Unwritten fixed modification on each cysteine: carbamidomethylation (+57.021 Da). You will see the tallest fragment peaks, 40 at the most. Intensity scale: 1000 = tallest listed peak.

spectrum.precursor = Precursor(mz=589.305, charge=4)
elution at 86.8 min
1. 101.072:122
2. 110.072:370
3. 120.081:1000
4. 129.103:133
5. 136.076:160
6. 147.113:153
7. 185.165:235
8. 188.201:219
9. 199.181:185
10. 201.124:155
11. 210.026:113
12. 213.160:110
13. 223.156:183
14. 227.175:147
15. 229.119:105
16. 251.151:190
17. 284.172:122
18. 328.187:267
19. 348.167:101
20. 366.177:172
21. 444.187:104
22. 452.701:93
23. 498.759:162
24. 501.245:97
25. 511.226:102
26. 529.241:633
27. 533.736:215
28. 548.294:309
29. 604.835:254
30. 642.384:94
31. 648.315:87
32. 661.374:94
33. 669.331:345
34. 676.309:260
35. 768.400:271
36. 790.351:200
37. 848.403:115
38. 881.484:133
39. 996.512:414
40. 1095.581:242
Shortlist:
* HIDYFNNQIIVDLVEQQHK as its M+1 isotope	0.90
PTMs: none; Formula: C106H161N29O32; Calculated monoisotopic mass: 2352.1862 Da; Share of listed intensity explained: 91%; Species: Homo sapiens; Neutral mass: 2353.191 Da (M+1 peak)
Ion assignments: {"Imm-Q": 101.072, "Imm-H": 110.072, "Imm-F": 120.081, "y1-H2O": 129.103, "Imm-Y": 136.076, "y1": 147.113, "int IV-CO": 185.165, "int II-CO": 199.181, "int ID-CO": 201.124, "int IV": 213.160, "a2": 223.156, "int II": 227.175, "int ID": 229.119, "b2": 251.151, "y2": 284.172, "int IVD": 328.187, "b3-H2O": 348.167, "b3": 366.177, "b7-NH3++": 444.187, "b7++": 452.701, "y8++": 498.759, "a4": 501.245, "b4-H2O": 511.226, "b4": 529.241, "y9++": 548.294, "y10++": 604.835, "a5": 648.315, "y11++": 661.374, "y5": 669.331, "b5": 676.309, "y6": 768.400, "b6": 790.351, "y7": 881.484, "y8": 996.512, "y9": 1095.581}

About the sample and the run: Organism: Homo sapiens. Sample details: material: kidney tissue; method: LC-MS/MS, Q Exactive HF. The peptides result from digestion with trypsin. Fragmentation by HCD.